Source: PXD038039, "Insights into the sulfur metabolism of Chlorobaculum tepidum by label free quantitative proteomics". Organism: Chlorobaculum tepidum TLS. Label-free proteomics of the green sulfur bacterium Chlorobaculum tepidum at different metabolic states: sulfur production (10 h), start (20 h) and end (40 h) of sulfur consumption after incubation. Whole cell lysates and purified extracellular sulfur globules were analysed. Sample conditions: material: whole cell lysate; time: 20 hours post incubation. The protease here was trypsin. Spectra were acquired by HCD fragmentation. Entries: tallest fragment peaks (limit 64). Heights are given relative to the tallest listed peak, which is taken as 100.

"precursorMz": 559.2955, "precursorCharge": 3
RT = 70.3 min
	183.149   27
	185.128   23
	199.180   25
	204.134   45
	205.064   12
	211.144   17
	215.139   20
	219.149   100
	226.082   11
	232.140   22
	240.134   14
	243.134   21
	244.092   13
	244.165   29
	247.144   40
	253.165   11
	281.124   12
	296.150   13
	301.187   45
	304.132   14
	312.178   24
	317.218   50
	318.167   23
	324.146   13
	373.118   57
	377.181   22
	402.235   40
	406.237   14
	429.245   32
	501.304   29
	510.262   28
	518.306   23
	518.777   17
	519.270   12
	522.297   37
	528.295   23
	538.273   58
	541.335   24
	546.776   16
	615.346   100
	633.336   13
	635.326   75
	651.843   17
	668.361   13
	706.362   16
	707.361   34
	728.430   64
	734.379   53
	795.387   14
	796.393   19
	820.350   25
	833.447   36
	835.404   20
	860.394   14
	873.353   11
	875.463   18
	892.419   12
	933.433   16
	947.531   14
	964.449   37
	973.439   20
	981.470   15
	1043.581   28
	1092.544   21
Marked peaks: 518.306 (y4); 633.336 (y5); 734.379 (y6); 833.447 (y7); 1043.581 (y9); 522.297 (y9^2); 304.132 (b3); 240.134 (b3-CH4SO)
Plausible peptides: {"VGM(ox)VTEPLVTDSQKR": "90%"}
Theoretical neutral mass: 1674.8611 Da | Precursor error: +2.1 ppm | Intensity explained: 12% | Protein: ExbD/TolR family protein (CT0634, Q8KEQ2) | Residues: 125-139 | Protein's organism: Chlorobaculum tepidum | Neutral mass: 1674.865 Da | Stretches of unproven order: V1-M3, V4-E6, P7-L8, S12-R15